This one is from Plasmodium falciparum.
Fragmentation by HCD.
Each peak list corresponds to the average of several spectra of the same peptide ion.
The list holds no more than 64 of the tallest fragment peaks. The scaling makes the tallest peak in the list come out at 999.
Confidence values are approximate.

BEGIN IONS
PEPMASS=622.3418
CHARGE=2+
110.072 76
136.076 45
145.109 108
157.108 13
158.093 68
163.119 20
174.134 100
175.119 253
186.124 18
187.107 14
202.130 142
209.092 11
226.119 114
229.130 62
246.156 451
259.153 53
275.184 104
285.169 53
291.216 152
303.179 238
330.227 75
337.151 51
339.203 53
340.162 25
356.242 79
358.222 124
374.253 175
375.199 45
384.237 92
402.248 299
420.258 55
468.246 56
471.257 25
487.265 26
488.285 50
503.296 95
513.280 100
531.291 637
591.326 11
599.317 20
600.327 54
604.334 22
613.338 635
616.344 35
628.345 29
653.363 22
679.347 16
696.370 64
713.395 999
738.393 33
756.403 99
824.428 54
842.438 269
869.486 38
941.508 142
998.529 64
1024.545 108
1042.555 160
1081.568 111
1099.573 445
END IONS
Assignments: 175.119 [y1 +R]; 246.156 [y2 +A]; 375.199 [y3 +E]; 488.285 [y4 +L]; 616.344 [y5 +Q]; 713.395 [y6 +P]; 842.438 [y7 +E]; 941.508 [y8 +V]; 471.257 [y8++]; 1042.555 [y9 +T]; 202.130 [b1 +[+144.1021]-G]; 303.179 [b2 +T]; 402.248 [b3 +V]; 531.291 [b4 +E]; 628.345 [b5 +P]; 756.403 [b6 +Q]; 869.486 [b7 +L]; 998.529 [b8 +E]; 157.108 [y1-H2O]; 158.093 [y1-NH3]; 229.130 [y2-NH3]; 599.317 [y5-NH3]; 696.370 [y6-NH3]; 824.428 [y7-H2O]; 1024.545 [y9-H2O]; 285.169 [b2-H2O]; 384.237 [b3-H2O]; 513.280 [b4-H2O]; 738.393 [b6-H2O]; 174.134 [a1]; 275.184 [a2]; 374.253 [a3]; 503.296 [a4]; 613.338 [prec-H2O++]; 226.119 [int. PQ]; 339.203 [int. PQL]; 468.246 [int. EPQL]; 145.109 [intact tag]
Sequences that fit:
#1 [+144.1021]-GTVEPQLEAR (99%)
Modifications: an iTRAQ 4-plex tag on the N-terminus
Molecular formula: C50[13C]3H90N15[15N]O18